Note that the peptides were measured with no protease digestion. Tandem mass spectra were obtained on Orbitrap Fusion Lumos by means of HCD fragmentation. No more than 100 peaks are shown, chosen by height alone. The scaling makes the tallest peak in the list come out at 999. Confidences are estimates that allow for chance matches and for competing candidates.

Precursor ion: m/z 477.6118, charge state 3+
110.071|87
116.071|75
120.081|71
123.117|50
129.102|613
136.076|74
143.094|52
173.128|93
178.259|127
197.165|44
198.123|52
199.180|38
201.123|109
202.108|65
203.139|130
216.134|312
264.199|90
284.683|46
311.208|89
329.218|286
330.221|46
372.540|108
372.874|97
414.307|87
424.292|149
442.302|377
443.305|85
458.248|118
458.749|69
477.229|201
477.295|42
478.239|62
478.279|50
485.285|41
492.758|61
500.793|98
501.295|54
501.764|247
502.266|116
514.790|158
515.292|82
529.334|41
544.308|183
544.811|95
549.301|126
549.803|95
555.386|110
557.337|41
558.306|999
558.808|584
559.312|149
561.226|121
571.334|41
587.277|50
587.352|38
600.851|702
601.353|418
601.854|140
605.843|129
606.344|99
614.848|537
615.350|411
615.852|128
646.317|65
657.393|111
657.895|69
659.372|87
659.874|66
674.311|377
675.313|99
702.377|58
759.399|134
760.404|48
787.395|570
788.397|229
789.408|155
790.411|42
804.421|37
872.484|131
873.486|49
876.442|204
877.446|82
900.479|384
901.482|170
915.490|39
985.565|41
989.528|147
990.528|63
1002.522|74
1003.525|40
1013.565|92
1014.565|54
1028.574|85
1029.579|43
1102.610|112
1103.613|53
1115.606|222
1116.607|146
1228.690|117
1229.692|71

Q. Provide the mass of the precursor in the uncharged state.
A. By the relation M = (m/z − 1.00728) × 3, M is 1429.814 Da.

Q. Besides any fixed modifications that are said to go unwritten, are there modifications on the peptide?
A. No modifications to list.

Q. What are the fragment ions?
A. a2 = 173.13 | b2 = 201.12 | y2 = 203.14 | b3-H2O = 311.21 | b3 = 329.22 | b3 isotope = 330.22 | a4 = 414.31 | b4-H2O = 424.29 | b4 = 442.30 | b4 isotope = 443.31 | b9++ = 500.79 | b9++ isotope = 501.30 | b10-H2O++ = 549.30 | b10-H2O++ isotope = 549.80 | b5 = 555.39 | b10++ = 558.31 | b10++ isotope = 558.81 | b10++ 2nd isotope = 559.31 | y5 = 587.35 | b11-H2O++ = 605.84 | b11-H2O++ isotope = 606.34 | b11++ = 614.85 | b11++ isotope = 615.35 | b11++ 2nd isotope = 615.85 | y12++ = 659.37 | y12++ isotope = 659.87 | y6 = 702.38 | y8 = 876.44 | y8 isotope = 877.45 | y9 = 989.53 | y9 isotope = 990.53 | y10 = 1102.61 | y10 isotope = 1103.61 | b10 = 1115.61 | b10 isotope = 1116.61 | b11 = 1228.69 | b11 isotope = 1229.69

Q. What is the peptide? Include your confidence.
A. ISKIISSDRDLLA
How sure: firm